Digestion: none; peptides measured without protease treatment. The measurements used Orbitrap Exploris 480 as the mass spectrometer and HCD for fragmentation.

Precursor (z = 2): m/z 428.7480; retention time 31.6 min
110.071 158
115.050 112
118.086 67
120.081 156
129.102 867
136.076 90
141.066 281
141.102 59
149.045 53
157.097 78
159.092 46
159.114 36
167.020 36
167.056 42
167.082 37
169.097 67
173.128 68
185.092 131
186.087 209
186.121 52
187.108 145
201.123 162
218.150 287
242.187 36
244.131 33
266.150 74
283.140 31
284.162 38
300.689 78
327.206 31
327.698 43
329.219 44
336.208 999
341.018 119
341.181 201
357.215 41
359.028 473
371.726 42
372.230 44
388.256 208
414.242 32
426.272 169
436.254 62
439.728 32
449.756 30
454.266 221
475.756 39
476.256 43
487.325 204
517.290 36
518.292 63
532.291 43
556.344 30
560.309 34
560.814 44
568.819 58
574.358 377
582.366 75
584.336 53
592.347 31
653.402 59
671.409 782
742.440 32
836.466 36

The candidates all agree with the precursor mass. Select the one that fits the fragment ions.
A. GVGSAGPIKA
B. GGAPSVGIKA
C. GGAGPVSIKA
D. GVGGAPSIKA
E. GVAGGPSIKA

B, that is, GGAPSVGIKA.

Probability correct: 99%
Fragment assignments:
336.21 y7^2
129.10 internal VG-CO
671.41 y7
574.36 y6
218.15 y2
454.27 internal PSVGI
186.09 b3
388.26 y4
487.33 y5
341.18 internal PSVG
201.12 y2-NH3
187.11 internal SV
185.09 internal PS
115.05 b2
157.10 internal VG
582.37 internal PSVGIK
266.15 internal PSV-H2O
169.10 internal AP
653.40 y7-H2O
141.10 internal AP-CO
327.70 y7-NH3^2
371.73 y8^2
357.22 internal SVGI
284.16 internal PSV
167.08 internal PS-H2O
242.19 internal IK
159.11 internal SV-CO
244.13 internal SVG
742.44 y8
327.21 y7-H2O^2
283.14 b4
556.34 y6-H2O